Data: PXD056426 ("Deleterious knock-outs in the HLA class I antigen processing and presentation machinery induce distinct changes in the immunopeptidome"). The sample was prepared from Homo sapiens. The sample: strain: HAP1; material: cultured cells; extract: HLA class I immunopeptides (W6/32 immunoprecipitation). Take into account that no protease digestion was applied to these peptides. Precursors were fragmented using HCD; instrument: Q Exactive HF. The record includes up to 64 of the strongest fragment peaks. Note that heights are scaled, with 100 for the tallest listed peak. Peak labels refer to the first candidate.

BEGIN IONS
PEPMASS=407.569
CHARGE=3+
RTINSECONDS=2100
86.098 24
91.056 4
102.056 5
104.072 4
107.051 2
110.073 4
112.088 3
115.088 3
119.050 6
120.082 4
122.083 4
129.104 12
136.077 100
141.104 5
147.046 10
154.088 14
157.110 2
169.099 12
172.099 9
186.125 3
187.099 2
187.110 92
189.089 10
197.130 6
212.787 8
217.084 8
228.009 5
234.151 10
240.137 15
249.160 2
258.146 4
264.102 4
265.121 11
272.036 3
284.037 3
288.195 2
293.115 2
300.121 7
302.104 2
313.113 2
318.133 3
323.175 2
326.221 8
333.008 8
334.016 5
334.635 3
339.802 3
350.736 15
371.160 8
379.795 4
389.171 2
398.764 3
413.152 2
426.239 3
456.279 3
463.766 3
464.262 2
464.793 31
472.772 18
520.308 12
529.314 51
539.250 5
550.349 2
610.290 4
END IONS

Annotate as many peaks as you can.
86.10 [imm. L/I] | 102.06 [imm. E] | 112.09 [imm. R-17] | 136.08 [imm. Y] | 265.12 [a2] | 293.12 [b2] | 350.74 [y5(2+)] | 398.76 [y6-17(2+)] | 456.28 [y7-17(2+)] | 464.79 [y7(2+)] | 520.31 [y8-18(2+)] | 529.31 [y8(2+)]

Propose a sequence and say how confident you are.
1. YEDLRKQRL	probable, 95%

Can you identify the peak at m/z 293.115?
That peak, m/z 293.115, is b2: the first 2 residues (YE), charge 1+.

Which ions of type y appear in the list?
y5, y7 and y8.

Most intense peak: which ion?
Identity of m/z 136.077: imm. Y - the immonium ion of tyrosine.